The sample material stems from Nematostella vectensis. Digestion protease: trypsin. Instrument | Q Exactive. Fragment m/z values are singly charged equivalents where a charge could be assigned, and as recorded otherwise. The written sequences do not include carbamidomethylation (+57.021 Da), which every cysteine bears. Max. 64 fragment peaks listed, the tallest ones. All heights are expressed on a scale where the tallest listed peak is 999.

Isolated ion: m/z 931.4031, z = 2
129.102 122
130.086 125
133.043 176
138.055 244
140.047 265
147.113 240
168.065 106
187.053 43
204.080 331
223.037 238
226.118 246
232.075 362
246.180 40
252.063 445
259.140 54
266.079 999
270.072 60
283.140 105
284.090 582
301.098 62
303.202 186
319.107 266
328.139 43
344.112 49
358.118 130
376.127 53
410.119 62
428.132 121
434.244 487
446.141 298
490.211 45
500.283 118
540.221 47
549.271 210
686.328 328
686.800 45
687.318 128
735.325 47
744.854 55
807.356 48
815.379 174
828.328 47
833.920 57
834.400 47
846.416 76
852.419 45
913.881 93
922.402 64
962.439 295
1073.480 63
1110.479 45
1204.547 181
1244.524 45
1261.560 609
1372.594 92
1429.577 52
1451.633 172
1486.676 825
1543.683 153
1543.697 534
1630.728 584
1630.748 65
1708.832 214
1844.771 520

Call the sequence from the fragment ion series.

Neutral mass 1860.792 Da (precursor m/z 931.4031, 2+).

y series from the C-terminal end, starting value H2O + H+ (19.018):
y1 147.113: +128.095 = K
y2 246.180: +99.067 = V
y3 303.202: +57.022 = G
y4 434.244: +131.042 = M
y5 549.271: +115.027 = D
y6 686.328: +137.057 = H
y7 815.379: +129.051 = E
y8 962.439: +147.060 = F
y10 1204.547: +242.108 = possibly E + L/I, or N + Q
y11 1261.560: +57.013 = G
y13 1486.676: +225.116 = possibly P + Q
y14 1543.697: +57.021 = G
y15 1630.728: +87.031 = S
Remainder from the last y ion to MH+: 231.07 = possibly A + C(+57.02)

For the b series, read from the N-terminus and start from a proton (1.007):
b2 232.075: +231.068 = possibly A + C(+57.02)
b3 319.107: +87.032 = S
b4 376.127: +57.020 = G

What the steps support is [231.068 Da]SG[225.116 Da]G[242.108 Da]FEHDMGVK; they leave the rest open.

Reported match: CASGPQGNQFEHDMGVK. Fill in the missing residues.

C(cam)A weighs 231.068, for the gap of 231.068.
PQ weighs 225.111, for the gap of 225.116.
NQ weighs 242.102, for the gap of 242.108.
Peptide mass: 1860.788 Da (calculated).

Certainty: 0.99
What each peak is: y1 at 147.113; y2 at 246.180; y3 at 303.202; y4 at 434.244; y5 at 549.271; y6 at 686.328; y7 at 815.379; y8 at 962.439; y10 at 1204.547; y11 at 1261.560; y13 at 1486.676; y14 at 1543.697; y15 at 1630.728; b2 at 232.075; b3 at 319.107; b4 at 376.127; y1-H2O at 129.102; y1-NH3 at 130.086; y9-NH3 at 1073.480; y11-NH3 at 1244.524; y12-NH3 at 1372.594; y12-NH3²⁺ at 686.800; y13-NH3²⁺ at 735.325; y15-NH3²⁺ at 807.356; b3-H2O at 301.098; b4-H2O at 358.118; a1 at 133.043; a2 at 204.080; p-H2O²⁺ at 922.402; int. PQ at 226.118; int. GPQ at 283.140